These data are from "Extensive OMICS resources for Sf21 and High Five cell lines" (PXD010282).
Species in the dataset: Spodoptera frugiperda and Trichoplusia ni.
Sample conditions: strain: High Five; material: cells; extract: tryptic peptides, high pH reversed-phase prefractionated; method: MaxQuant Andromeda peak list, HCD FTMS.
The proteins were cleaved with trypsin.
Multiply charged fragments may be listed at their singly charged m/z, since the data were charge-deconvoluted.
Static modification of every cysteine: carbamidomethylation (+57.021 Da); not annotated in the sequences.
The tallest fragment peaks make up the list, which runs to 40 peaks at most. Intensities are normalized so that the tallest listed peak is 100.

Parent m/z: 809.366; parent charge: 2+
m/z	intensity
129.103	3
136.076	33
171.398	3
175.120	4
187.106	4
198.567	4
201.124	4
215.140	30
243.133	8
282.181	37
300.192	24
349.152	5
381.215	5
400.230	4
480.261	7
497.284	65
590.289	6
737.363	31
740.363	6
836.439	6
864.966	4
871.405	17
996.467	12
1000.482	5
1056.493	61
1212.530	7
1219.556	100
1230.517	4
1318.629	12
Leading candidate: ELYDTCVFNNNTK [99%]
Molecular formula: C69H104N18O25S
Intensity explained: 27%
Bond coverage: 6 of 12
Measured neutral mass: 1616.717 Da
Order not fixed by the main ion series: E1-L2, D4-T5, N9-K13
Ion assignments: {"immonium Y": 136.076, "y6+": 737.363, "a2+": 215.140, "y8+": 996.467, "b2+": 243.133, "y10+": 1212.530, "y5+": 590.289, "y7+": 836.439, "y1-H2O+": 129.103}